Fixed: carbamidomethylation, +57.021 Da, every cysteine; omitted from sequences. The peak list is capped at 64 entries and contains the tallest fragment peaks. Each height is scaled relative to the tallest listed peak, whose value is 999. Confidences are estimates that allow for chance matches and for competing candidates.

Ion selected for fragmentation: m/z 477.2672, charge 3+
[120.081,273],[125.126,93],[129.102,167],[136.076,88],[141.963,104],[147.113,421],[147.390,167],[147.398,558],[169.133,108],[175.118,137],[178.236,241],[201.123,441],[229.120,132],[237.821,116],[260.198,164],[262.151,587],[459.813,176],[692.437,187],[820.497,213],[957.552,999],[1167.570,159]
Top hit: VELMHQVFSVLK [0.99]
Modifications: none
Molecular formula: C66H108N16O17S
Monoisotopic mass: 1428.7799 Da
Precursor mass error: -0.1 ppm
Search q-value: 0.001
Source protein: Tubulin glycylase 3C (LOC113508846, A0A7E5X3L3)
Measured neutral mass: 1428.780 Da
Order not shown by the fragments: V1-E2, L3-M4, V7-V10
Ion assignments: 120.081 imm F; 129.102 y1-H2O+; 147.113 y1+; 201.123 a2+; 229.120 b2+; 260.198 y2+; 692.437 y6+; 820.497 y7+; 957.552 y8+

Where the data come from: The study's record names Spodoptera frugiperda and Trichoplusia ni. Experimental condition: strain: High Five; material: cells; extract: tryptic peptides, high pH reversed-phase prefractionated; method: MaxQuant Andromeda peak list, HCD FTMS. Digest: trypsin. Peaks come from MaxQuant's processed lists, in which most multiply charged fragments are given as 1+.